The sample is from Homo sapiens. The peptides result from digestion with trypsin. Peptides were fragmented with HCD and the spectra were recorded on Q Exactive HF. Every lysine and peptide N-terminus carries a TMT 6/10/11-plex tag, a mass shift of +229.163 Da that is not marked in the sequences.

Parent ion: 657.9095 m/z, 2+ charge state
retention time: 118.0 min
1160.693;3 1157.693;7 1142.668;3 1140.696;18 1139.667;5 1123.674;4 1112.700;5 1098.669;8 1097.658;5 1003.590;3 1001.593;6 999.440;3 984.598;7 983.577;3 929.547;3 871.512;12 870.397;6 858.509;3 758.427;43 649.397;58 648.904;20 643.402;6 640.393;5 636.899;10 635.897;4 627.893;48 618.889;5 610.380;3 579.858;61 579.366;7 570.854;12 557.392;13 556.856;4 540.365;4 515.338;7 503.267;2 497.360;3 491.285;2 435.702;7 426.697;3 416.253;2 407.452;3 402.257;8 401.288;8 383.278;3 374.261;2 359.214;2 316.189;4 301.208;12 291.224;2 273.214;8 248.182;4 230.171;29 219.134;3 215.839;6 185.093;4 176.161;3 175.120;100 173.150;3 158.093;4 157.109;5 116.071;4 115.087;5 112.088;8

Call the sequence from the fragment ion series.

Precursor record: m/z 657.9095 | charge 2+ | neutral mass 1313.804 Da.

Start at 1.007 (a proton) and follow the b series from the N-terminus:
b1 301.208: +300.201 = A with the terminal +229.16
b2 402.257: +101.049 = T
b3 515.338: +113.081 = L/I
b4 643.402: +128.064 = Q
b5 758.427: +115.025 = D
b6 871.512: +113.085 = L/I
b7 984.598: +113.086 = L/I
b8 1140.696: +156.098 = R
From: last b ion; to: whole peptide (MH+ - H2O); difference: 156.11 = R

ATLQDIIRR, calculated mass 1313.798 Da, is the peptide that was matched. The ladders do not distinguish L from I.

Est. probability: 99%
Peak labels:
mz,ion
175.12,y1
649.40,p-NH3(2+)
758.43,b5
230.17,tag ion
648.90,p-H2O(2+)
1140.70,b8
557.39,y4
570.85,b8(2+)
301.21,b1
871.51,b6
273.21,a1
402.26,b2
112.09,Imm-R-NH3
515.34,b3
984.60,b7
643.40,b4
157.11,y1-H2O
1112.70,a8
158.09,y1-NH3
540.37,y4-NH3
1123.67,b8-NH3
383.28,int. IIR
374.26,a2